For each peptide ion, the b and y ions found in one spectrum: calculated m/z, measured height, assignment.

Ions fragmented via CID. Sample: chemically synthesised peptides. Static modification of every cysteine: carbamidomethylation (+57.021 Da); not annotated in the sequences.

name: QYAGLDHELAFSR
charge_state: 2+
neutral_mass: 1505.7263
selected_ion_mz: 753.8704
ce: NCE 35
Mz: [262.151, 292.129, 363.166, 409.219, 420.188, 430.225, 480.257, 487.738, 514.246, 533.272, 544.280, 549.764, 572.791, 593.341, 608.309, 623.299, 648.299, 666.815, 689.841, 722.383, 785.358, 859.442, 914.400, 974.469, 1027.484, 1087.553, 1098.521, 1144.575, 1215.612, 1245.590, 1332.622, 1378.675]
intensity: [139, 111, 139, 333, 28, 166, 611, 83, 55, 111, 83, 55, 305, 389, 999, 139, 305, 194, 166, 916, 83, 860, 139, 666, 222, 139, 166, 333, 389, 55, 83, 55]
annotation: ["y2", "b2", "b3", "y3", "b4", "y7²⁺", "y4", "y8²⁺", "b9²⁺", "b5", "y9²⁺", "b10²⁺", "y10²⁺", "y5", "y11²⁺", "b11²⁺", "b6", "b12²⁺", "y12²⁺", "y6", "b7", "y7", "b8", "y8", "b9", "y9", "b10", "y10", "y11", "b11", "b12", "y12"]

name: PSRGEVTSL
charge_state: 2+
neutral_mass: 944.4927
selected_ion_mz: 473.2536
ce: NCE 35
Mz: [185.092, 219.134, 264.132, 313.666, 320.182, 341.193, 364.190, 381.211, 407.706, 419.250, 424.727, 527.257, 548.293, 605.314, 626.326, 727.373, 761.415, 814.405, 848.447]
intensity: [22, 775, 45, 247, 213, 90, 382, 79, 999, 79, 22, 247, 34, 22, 932, 920, 45, 303, 45]
annotation: ["b2", "y2", "b5²⁺", "b6²⁺", "y3", "b3", "b7²⁺", "y7²⁺", "b8²⁺", "y4", "y8²⁺", "b5", "y5", "y6", "b6", "b7", "y7", "b8", "y8"]

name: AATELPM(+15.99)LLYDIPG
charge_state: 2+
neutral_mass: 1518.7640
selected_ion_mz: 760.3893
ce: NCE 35
Mz: [373.172, 401.203, 486.256, 564.266, 677.350, 730.344, 790.435, 843.428, 956.512, 1034.523, 1119.575, 1147.607, 1234.602, 1276.649, 1347.687]
intensity: [20, 20, 110, 140, 60, 60, 20, 60, 240, 260, 120, 30, 80, 20, 999]
annotation: ["b4", "y4", "b5", "y5", "y6", "b7", "y7", "b8", "b9", "y9", "b10", "y10", "b11", "y11", "b12"]

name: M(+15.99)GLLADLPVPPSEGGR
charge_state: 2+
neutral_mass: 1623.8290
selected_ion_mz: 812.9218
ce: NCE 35
Mz: [289.162, 318.148, 399.709, 418.204, 431.232, 448.235, 502.269, 504.777, 505.237, 602.289, 617.296, 654.351, 699.342, 710.893, 730.380, 739.404, 798.410, 827.433, 895.463, 926.502, 1008.547, 1023.554, 1120.607, 1123.574, 1194.611, 1207.639, 1307.695, 1336.682, 1450.725, 1477.801]
intensity: [30, 40, 20, 10, 40, 90, 60, 10, 20, 50, 130, 30, 999, 20, 330, 60, 70, 20, 679, 609, 150, 30, 20, 140, 120, 20, 70, 40, 20, 20]
annotation: ["y3", "b3", "y8²⁺", "y4", "b4", "y9²⁺", "b5", "y10²⁺", "y5", "y6", "b6", "y13²⁺", "y7", "y14²⁺", "b7", "y15²⁺", "y8", "b8", "y9", "b9", "y10", "b10", "b11", "y11", "y12", "b12", "y13", "b13", "b15", "y15"]

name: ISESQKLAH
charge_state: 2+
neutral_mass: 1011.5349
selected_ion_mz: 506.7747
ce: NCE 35
Mz: [156.077, 201.123, 227.114, 330.166, 340.198, 342.195, 406.717, 417.198, 429.240, 450.233, 468.293, 545.257, 596.352, 673.352, 683.383, 786.436, 812.426, 857.473, 899.458]
intensity: [250, 80, 80, 10, 70, 50, 320, 20, 30, 999, 110, 40, 70, 60, 280, 100, 230, 450, 100]
annotation: ["y1", "b2", "y2", "b3", "y3", "y6²⁺", "y7²⁺", "b4", "b8²⁺", "y8²⁺", "y4", "b5", "y5", "b6", "y6", "b7", "y7", "b8", "y8"]

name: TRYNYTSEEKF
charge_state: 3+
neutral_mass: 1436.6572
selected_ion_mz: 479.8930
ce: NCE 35
Mz: [166.086, 258.156, 268.135, 276.637, 294.181, 320.153, 349.666, 370.677, 400.190, 421.219, 423.224, 443.706, 452.208, 508.228, 535.262, 552.266, 572.749, 590.761, 636.796, 639.298, 698.326, 740.346, 799.373, 1015.448, 1144.491]
intensity: [160, 30, 40, 40, 60, 280, 360, 200, 849, 40, 140, 100, 120, 60, 110, 190, 40, 20, 390, 999, 210, 310, 100, 10, 20]
annotation: ["y1", "b2", "b4²⁺", "y4²⁺", "y2", "y5²⁺", "b5²⁺", "y6²⁺", "b6²⁺", "b3", "y3", "b7²⁺", "y7²⁺", "b8²⁺", "b4", "y4", "b9²⁺", "y9²⁺", "b10²⁺", "y5", "b5", "y6", "b6", "b8", "b9"]

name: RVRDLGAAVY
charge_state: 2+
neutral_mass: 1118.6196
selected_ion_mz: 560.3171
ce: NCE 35
Mz: [182.081, 256.177, 281.150, 320.698, 349.209, 352.187, 384.727, 412.278, 420.246, 423.224, 432.732, 469.780, 480.245, 482.267, 527.305, 593.329, 640.389, 697.410, 708.356, 768.448, 839.485, 864.457, 938.553, 963.526]
intensity: [70, 80, 110, 50, 110, 40, 569, 709, 999, 40, 70, 969, 50, 50, 989, 440, 40, 20, 639, 40, 100, 30, 30, 100]
annotation: ["y1", "b2", "y2", "b5²⁺", "b6²⁺", "y3", "b7²⁺", "b3", "b8²⁺", "y4", "y8²⁺", "b9²⁺", "y5", "y9²⁺", "b4", "y6", "b5", "b6", "y7", "b7", "b8", "y8", "b9", "y9"]